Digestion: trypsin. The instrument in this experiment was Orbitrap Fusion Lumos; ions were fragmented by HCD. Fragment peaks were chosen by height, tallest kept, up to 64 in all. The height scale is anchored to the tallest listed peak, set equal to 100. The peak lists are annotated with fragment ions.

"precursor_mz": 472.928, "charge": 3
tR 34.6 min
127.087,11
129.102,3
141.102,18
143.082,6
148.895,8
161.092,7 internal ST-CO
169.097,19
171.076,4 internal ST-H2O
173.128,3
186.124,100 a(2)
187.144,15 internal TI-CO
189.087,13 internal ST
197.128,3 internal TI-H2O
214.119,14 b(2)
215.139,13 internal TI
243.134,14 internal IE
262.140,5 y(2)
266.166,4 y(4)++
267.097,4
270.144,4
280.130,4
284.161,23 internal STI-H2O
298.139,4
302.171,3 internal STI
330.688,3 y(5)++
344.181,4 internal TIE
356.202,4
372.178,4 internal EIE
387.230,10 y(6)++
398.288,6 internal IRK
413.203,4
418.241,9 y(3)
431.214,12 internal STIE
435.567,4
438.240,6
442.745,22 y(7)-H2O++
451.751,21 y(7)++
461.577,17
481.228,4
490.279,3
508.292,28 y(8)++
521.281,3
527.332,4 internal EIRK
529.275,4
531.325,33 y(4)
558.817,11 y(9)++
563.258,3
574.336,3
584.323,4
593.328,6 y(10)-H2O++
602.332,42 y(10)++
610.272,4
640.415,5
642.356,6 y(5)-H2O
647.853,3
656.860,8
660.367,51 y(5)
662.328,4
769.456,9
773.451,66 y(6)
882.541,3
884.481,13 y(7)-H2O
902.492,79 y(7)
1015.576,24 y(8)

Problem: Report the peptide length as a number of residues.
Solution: 12 residues in total.

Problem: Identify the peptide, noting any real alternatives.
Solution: NVSTIEIEIRKD
Probability correct: 99%

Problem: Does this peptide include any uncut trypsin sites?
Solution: The number of missed sites is 2: after R10 and K11.

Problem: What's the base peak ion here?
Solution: What appears at m/z 186.124 is a(2), namely the first 2 residues (NV), charge 1+, minus CO.

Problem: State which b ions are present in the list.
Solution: b2.